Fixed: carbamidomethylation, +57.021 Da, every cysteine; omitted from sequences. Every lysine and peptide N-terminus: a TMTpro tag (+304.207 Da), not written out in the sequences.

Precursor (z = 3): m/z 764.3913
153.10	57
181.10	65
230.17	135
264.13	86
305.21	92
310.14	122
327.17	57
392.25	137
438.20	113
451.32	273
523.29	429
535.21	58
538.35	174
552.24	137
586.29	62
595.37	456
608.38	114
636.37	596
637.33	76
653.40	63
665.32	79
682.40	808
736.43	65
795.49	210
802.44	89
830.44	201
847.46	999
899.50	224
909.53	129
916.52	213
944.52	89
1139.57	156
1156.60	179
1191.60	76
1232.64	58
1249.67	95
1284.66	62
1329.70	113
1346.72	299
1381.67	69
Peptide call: SMLQT(ph)PPDQNLSGSK
Est. probability: 99%
Mass error: -0.2 ppm | Explained intensity: 77% | Cleavages seen: 11 of 14 | From protein: Serine/arginine repetitive matrix protein 2 (Srrm2, Q8BTI8) | Location: 969-983 | Organism: Mus musculus | Order not shown by the fragments: Q4-T5, P7-Q9
Fragment annotation: 305.21 (cleaved tag) | 310.14 (int(PPD)) | 392.25 (b1) | 438.20 (int(PPDQ)) | 451.32 (y1) | 523.29 (b2) | 538.35 (y2) | 552.24 (int(PPDQN)) | 595.37 (y3) | 608.38 (a3) | 636.37 (b3) | 665.32 (int(PPDQNL)) | 682.40 (y4) | 795.49 (y5) | 847.46 (b5-98) | 909.53 (y6) | 944.52 (b6-98) | 1156.60 (b8-98) | 1232.64 (y9-17) | 1249.67 (y9) | 1284.66 (b9-98) | 1329.70 (y10-17) | 1346.72 (y10)

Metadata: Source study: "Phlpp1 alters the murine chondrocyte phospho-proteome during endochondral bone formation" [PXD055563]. Taxon: Mus musculus. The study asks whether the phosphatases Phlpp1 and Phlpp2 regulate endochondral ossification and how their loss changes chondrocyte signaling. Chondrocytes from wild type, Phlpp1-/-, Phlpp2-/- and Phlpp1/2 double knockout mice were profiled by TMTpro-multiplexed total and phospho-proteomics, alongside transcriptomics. Sample details: material: chondrocytes; extract: phosphopeptide enriched (Fe-NTA); fraction: 12. Cleavage enzyme: trypsin. Run on Orbitrap Fusion Lumos.